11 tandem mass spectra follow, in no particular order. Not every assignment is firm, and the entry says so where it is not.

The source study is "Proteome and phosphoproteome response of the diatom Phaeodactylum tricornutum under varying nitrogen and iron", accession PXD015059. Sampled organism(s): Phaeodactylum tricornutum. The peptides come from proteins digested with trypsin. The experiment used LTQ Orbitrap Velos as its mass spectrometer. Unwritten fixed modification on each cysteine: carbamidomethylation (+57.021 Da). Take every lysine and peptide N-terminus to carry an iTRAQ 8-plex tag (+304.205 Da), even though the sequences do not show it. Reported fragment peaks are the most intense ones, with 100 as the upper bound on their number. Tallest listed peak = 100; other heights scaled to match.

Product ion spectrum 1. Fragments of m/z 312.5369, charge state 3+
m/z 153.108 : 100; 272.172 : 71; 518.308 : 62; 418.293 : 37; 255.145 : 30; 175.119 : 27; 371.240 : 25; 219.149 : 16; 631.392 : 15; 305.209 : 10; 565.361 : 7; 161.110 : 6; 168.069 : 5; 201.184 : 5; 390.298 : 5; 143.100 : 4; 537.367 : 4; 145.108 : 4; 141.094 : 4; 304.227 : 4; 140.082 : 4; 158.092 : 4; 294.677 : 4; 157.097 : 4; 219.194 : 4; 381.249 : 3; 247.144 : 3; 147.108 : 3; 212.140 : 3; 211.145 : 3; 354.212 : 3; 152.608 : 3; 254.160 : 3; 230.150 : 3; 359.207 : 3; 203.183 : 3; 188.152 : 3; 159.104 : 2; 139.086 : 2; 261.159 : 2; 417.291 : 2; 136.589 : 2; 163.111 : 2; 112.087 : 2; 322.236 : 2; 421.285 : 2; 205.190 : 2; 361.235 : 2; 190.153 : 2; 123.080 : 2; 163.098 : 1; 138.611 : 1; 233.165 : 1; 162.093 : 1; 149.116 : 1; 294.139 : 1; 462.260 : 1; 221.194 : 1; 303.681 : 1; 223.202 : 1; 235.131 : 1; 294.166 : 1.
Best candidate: no peptide assigned

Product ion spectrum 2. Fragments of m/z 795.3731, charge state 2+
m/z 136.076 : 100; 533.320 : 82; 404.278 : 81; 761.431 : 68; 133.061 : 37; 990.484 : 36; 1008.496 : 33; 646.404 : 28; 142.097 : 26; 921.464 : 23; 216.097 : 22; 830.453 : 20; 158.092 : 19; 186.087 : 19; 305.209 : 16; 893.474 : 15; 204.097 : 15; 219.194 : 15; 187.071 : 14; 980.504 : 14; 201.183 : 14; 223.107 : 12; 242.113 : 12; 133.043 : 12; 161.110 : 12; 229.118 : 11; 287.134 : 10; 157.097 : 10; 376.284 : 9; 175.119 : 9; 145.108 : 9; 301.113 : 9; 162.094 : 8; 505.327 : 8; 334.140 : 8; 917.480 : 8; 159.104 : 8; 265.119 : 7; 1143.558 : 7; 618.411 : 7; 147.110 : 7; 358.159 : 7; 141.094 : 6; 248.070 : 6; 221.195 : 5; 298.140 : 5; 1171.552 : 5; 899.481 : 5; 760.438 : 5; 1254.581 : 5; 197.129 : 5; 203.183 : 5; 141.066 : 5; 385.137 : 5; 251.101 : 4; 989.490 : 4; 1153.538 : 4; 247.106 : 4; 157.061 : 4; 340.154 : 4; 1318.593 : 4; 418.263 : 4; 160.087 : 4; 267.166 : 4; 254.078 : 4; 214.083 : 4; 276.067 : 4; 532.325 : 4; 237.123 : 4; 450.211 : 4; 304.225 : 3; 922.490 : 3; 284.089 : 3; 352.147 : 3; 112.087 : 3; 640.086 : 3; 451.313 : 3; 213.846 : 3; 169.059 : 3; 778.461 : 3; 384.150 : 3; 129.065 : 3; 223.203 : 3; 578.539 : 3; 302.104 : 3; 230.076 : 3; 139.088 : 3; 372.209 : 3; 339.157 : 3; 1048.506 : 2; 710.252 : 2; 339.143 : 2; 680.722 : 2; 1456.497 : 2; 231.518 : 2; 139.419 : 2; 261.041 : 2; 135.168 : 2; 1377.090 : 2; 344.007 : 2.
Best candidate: VELDCSYTNAN
ID confidence: very strong
Matched peaks: imm. C(cam) 133.043 | y_1 133.061 | imm. Y 136.076 | y_2-H2O 186.087 | y_2-NH3 187.071 | y_2 204.097 | internal TN 216.097 | internal SY-CO 223.107 | internal LD 229.118 | internal YT-CO 237.123 | internal YT-H2O 247.106 | internal CS 248.070 | internal SY 251.101 | internal YT 265.119 | internal TNA 287.134 | y_3-NH3 301.113 | intact tag 305.209 | internal SYT-H2O 334.140 | internal SYT 352.147 | internal ELD 358.159 | a_1 376.284 | b_1 404.278 | a_2 505.327 | b_2 533.320 | a_3 618.411 | b_3 646.404 | b_4 761.431 | b_5 921.464 | a_6 980.504 | b_6-H2O 990.484 | b_6 1008.496 | a_7 1143.558 | b_7-H2O 1153.538 | b_7 1171.552 | b_8-H2O 1254.581

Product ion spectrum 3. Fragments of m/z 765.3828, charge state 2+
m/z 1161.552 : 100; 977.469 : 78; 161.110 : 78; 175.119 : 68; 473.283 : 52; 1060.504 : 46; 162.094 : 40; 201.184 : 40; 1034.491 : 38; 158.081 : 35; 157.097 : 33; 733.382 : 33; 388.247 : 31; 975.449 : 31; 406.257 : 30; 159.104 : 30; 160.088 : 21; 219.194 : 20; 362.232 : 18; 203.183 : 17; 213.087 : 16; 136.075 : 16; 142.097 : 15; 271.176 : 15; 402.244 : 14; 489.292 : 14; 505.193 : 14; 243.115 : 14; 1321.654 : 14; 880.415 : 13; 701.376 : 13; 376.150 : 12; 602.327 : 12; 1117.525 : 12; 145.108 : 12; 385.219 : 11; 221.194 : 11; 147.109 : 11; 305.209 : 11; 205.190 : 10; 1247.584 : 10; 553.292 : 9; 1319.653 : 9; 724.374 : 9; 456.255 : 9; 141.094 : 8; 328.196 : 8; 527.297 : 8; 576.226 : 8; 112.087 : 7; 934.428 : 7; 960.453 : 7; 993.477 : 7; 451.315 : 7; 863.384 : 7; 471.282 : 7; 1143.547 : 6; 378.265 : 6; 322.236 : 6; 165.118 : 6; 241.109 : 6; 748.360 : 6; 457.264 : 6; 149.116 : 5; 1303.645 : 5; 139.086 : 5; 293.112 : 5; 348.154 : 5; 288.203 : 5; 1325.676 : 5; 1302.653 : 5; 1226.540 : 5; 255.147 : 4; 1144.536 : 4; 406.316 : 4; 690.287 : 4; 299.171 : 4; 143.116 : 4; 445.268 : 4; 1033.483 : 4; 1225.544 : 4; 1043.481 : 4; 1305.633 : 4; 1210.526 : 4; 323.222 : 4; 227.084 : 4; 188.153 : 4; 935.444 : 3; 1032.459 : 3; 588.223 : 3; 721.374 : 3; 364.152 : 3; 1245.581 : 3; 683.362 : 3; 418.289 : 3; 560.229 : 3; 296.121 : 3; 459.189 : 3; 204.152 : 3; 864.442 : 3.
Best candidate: TM[+15.9949]PDYEAGGLR
ID confidence: strong
Matched peaks: imm. R-NH3 112.087 | imm. Y 136.075 | y_1 175.119 | y_2-NH3 271.176 | y_2 288.203 | internal AGGL 299.171 | y_3-NH3 328.196 | internal YEA 364.152 | internal PDY 376.150 | a_1 378.265 | y_4-NH3 385.219 | y_4 402.244 | b_1 406.257 | y_5-NH3 456.255 | y_5 473.283 | internal PDYE 505.193 | b_2 553.292 | internal PDYEA 576.226 | y_6 602.327 | b_4-CH4SO 701.376 | precursor-CH4SO++ 733.382 | y_7-NH3 748.360 | y_8-NH3 863.384 | b_5-CH4SO 864.442 | y_8 880.415 | y_9 977.469 | b_6-CH4SO 993.477 | y_10-CH4SO 1060.504

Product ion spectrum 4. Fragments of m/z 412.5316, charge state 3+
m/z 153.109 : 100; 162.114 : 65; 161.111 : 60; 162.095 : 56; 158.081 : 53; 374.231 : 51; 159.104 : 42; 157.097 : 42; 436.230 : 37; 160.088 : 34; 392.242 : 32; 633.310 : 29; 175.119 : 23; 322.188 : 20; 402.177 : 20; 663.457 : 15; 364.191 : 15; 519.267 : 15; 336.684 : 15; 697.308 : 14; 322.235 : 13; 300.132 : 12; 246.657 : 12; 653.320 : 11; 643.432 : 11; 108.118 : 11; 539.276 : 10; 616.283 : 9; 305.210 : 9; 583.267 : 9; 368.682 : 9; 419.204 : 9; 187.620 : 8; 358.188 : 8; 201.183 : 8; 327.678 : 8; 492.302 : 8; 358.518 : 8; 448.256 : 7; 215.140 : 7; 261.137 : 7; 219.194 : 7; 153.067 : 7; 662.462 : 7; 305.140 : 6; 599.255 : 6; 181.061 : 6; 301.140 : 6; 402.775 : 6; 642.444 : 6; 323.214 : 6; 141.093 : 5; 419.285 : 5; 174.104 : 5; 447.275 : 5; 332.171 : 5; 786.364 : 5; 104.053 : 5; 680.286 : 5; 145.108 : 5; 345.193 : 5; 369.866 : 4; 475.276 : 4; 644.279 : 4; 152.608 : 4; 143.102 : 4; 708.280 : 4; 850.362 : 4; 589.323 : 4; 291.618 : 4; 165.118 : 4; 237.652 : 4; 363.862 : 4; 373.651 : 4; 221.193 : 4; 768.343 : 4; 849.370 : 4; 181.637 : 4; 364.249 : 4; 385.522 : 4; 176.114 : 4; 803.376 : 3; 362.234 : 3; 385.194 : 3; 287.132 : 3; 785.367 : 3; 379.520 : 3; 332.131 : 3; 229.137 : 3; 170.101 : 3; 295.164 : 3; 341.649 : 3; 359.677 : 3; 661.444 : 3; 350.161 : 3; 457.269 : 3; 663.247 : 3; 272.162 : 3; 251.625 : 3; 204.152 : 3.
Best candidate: SM[+15.9949]NM[+15.9949]NFR
ID confidence: strong
Matched peaks: imm. M 104.053 | y_1 175.119 | intact tag 305.210 | y_2 322.188 | a_1 364.249 | b_1 392.242 | y_3-NH3 419.204 | y_3 436.230 | y_4-CH4SO 519.267 | b_2 539.276 | y_4 583.267 | b_3-CH4SO 589.323 | y_5-CH4SO 633.310 | b_3 653.320 | y_5-NH3 680.286 | y_5 697.308

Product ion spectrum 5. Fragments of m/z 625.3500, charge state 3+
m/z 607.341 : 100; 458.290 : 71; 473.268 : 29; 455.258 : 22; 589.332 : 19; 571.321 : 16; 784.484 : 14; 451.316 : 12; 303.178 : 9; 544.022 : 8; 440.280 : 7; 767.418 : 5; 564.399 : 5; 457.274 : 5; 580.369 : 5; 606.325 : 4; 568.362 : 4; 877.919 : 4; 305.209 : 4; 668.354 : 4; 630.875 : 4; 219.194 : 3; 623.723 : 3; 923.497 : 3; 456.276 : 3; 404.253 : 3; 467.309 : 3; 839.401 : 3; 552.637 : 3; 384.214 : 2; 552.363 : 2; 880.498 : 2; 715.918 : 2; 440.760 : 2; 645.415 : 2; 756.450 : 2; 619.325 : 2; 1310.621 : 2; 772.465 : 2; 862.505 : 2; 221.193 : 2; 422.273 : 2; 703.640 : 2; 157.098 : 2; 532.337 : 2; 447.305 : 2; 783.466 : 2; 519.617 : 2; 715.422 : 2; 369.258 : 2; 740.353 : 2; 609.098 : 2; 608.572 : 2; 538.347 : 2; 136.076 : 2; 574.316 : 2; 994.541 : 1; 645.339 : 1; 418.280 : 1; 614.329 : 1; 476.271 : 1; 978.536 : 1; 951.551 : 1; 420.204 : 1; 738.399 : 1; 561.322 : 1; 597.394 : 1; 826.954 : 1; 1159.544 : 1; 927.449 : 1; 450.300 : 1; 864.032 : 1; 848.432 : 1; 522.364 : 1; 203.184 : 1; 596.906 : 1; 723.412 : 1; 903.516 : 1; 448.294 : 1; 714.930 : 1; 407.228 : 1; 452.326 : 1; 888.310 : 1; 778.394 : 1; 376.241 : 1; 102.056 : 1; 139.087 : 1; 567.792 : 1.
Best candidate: AYEVLADDELK
ID confidence: moderate
Matched peaks: imm. E 102.056 | imm. Y 136.076 | intact tag 305.209 | y_1 451.316 | y_2 564.399 | b_3 668.354 | b_4 767.418 | b_5-H2O 862.505 | b_5 880.498 | y_5 923.497 | b_6 951.551 | y_6 994.541 | b_9 1310.621

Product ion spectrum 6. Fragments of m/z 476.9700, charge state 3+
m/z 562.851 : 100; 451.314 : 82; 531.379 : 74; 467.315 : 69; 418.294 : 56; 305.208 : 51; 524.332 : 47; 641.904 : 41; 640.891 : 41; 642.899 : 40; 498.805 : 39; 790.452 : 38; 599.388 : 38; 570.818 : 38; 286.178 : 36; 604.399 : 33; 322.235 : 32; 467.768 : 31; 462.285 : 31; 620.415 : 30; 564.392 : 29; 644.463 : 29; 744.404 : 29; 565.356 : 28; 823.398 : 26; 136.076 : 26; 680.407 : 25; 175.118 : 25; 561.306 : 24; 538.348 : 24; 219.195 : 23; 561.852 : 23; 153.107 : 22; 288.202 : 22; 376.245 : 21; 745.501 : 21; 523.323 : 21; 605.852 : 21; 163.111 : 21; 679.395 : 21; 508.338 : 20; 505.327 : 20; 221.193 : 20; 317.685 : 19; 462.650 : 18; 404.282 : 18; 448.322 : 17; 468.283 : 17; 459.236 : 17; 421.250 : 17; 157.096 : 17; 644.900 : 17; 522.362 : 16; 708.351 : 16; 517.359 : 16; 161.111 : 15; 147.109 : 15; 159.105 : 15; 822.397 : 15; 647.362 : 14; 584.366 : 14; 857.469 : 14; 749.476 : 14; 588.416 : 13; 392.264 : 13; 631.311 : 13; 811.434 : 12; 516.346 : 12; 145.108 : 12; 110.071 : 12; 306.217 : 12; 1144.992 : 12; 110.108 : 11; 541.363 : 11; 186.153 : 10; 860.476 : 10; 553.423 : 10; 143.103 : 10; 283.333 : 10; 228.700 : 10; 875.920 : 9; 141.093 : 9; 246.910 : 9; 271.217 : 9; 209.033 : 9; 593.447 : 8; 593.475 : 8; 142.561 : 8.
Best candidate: no confident match

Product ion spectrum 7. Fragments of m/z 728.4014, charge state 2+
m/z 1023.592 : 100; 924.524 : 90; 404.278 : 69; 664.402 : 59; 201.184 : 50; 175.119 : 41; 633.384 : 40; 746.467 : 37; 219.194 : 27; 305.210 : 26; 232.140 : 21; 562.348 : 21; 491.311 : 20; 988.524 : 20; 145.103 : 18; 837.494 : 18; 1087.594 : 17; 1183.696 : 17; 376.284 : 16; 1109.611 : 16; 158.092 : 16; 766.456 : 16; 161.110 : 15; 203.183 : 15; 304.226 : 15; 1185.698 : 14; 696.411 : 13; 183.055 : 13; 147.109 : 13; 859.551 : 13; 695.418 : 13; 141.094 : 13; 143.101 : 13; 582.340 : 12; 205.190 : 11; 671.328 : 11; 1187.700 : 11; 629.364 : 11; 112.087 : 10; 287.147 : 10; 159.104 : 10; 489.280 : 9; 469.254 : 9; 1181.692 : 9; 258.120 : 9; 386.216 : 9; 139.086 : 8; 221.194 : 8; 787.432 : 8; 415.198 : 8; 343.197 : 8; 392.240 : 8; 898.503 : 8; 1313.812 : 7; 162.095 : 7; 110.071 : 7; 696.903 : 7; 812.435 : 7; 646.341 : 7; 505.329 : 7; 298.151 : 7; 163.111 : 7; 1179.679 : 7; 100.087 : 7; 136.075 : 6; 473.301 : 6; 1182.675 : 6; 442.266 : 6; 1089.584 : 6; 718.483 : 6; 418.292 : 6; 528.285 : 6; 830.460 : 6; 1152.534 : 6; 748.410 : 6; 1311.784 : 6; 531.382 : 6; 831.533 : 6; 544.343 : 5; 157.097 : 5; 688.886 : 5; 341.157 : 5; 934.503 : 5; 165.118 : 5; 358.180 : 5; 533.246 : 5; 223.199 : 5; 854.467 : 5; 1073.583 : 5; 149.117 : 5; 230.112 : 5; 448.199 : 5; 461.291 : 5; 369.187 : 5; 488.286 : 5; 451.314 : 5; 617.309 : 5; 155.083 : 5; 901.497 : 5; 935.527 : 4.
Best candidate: VSAALLM[+15.9949]AM[+15.9949]GR
ID confidence: strong
Matched peaks: imm. R-NH3 112.087 | y_1-NH3 158.092 | y_1 175.119 | internal SAA 230.112 | y_2 232.140 | intact tag 305.210 | internal SAAL 343.197 | a_1 376.284 | y_4-CH4SO 386.216 | b_1 404.278 | b_2-H2O 473.301 | b_2 491.311 | y_5-CH4SO 533.246 | b_3 562.348 | b_4 633.384 | b_5 746.467 | b_6 859.551 | y_10-CH4SO 988.524

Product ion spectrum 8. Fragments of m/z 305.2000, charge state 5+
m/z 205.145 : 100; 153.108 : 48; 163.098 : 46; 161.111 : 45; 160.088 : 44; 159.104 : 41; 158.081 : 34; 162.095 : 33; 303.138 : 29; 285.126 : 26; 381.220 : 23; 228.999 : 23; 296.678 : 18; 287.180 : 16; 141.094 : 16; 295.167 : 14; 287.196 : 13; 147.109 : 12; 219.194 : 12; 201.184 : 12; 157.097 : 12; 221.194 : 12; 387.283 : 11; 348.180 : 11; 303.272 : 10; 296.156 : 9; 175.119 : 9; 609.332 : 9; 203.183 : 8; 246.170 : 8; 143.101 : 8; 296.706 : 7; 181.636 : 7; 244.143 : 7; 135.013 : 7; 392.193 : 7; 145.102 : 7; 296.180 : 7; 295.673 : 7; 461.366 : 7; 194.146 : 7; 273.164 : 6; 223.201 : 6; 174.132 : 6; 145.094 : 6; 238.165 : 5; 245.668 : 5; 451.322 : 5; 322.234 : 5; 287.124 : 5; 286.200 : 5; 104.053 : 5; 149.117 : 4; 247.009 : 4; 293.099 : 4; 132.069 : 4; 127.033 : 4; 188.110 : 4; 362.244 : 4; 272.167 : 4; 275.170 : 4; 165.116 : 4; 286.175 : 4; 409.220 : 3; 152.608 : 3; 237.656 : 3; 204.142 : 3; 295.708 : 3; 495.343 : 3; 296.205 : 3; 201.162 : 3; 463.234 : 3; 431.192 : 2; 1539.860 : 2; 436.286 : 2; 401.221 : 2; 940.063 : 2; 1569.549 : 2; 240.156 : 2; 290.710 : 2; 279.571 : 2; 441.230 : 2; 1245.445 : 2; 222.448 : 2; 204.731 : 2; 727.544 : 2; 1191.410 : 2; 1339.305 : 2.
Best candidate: unassigned

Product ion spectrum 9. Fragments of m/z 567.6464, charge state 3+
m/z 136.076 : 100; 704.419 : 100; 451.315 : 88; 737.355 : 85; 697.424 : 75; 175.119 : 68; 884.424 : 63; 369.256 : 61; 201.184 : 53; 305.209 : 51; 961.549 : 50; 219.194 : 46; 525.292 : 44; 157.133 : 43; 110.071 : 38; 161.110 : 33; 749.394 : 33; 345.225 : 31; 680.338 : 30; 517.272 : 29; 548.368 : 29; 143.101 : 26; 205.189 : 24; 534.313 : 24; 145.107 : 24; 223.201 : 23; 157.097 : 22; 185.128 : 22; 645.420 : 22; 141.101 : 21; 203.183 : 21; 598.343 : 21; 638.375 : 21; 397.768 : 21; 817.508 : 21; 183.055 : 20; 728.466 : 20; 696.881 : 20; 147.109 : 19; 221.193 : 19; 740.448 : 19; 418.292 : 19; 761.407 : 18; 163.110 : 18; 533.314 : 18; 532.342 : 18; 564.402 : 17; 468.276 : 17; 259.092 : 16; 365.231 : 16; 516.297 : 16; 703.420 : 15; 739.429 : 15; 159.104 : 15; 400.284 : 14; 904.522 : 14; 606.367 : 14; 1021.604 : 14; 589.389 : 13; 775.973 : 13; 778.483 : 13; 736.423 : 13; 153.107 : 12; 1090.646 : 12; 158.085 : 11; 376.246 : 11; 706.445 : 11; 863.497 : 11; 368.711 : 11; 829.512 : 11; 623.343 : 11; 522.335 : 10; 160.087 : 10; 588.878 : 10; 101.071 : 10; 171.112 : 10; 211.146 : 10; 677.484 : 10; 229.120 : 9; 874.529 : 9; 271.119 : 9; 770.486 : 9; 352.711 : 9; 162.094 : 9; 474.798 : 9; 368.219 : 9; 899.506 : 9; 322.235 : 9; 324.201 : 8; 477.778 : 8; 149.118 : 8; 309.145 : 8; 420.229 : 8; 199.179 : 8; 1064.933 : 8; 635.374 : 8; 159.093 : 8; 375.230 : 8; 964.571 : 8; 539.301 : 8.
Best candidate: GATLGIFGYGDIGR
ID confidence: strong
Matched peaks: imm. Y 136.076 | y_1 175.119 | y_3 345.225 | y_5 517.272 | b_3 534.313 | y_6 680.338 | b_5 704.419 | y_7 737.355 | b_6 817.508 | y_8 884.424 | b_7 964.571 | b_8 1021.604

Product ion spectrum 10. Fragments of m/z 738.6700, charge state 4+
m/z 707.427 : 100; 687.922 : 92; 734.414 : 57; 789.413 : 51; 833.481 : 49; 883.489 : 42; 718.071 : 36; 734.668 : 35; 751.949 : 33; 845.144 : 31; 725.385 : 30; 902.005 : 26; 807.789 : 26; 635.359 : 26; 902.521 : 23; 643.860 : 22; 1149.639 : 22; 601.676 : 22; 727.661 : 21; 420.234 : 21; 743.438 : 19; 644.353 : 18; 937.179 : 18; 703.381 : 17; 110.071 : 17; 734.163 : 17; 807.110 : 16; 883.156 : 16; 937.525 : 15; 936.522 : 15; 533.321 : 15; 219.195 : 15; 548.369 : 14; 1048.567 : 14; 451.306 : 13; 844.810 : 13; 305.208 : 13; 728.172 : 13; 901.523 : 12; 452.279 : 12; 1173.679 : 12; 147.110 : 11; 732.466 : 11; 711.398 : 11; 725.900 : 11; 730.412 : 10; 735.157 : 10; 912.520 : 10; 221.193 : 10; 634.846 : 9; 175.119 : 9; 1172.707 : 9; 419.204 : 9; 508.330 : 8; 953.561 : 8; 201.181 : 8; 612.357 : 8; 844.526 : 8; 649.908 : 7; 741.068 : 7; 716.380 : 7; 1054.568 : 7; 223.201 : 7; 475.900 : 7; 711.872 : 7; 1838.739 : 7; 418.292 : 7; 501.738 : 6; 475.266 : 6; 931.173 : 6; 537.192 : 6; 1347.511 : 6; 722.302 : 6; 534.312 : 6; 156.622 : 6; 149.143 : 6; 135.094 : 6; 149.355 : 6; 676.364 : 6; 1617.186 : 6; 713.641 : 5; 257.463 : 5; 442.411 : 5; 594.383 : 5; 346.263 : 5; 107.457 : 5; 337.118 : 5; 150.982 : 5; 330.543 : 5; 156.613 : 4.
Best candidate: DLPTLGFTHYQPAQLTTVGKR
ID confidence: strong
Matched peaks: imm. H 110.071 | y_1 175.119 | b_1 420.234 | b_2 533.321 | y_13+++ 601.676 | b_3-H2O 612.357 | b_9-H2O++ 634.846 | y_14+++ 635.359 | b_9++ 643.860 | y_10++ 687.922 | y_16+++ 703.381 | b_10-H2O++ 716.380 | b_10++ 725.385 | precursor-H2O++++ 734.163 | precursor-NH3++++ 734.414 | precursor-NH3++++ M+1 734.668 | y_11-NH3++ 743.438 | y_11++ 751.949 | b_11++ 789.413 | y_19+++ 807.110 | y_12++ 833.481 | y_20+++ 844.810 | y_20+++ M+1 845.144 | b_6 901.523 | y_13++ 902.005 | y_16++ 1054.568 | b_8 1149.639

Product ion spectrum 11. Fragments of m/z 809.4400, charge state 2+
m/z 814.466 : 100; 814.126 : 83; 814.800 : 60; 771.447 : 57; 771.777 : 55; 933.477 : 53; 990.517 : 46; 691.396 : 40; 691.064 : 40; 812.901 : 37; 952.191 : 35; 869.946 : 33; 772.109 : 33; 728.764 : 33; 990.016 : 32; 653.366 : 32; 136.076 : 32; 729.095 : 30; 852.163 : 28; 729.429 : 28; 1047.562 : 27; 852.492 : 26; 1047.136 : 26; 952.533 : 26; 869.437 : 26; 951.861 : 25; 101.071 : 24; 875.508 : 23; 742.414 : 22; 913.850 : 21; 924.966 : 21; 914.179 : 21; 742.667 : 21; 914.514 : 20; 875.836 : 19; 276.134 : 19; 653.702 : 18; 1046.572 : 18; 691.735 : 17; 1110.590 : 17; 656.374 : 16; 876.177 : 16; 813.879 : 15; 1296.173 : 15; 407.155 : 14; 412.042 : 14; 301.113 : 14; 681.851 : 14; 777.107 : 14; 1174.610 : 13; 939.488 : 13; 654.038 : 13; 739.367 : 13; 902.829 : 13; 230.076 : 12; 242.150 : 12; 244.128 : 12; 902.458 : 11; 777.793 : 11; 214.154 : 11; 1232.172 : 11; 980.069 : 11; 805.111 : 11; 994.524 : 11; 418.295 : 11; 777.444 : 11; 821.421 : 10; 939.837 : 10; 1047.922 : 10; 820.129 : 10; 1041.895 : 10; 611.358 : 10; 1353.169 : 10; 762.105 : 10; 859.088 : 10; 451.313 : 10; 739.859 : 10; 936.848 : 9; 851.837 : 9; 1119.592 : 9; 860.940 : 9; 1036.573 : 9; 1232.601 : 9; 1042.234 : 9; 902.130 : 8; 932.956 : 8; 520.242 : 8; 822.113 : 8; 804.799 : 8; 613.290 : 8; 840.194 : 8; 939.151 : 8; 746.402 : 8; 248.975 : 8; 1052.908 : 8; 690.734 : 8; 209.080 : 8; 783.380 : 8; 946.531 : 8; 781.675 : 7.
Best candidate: unidentified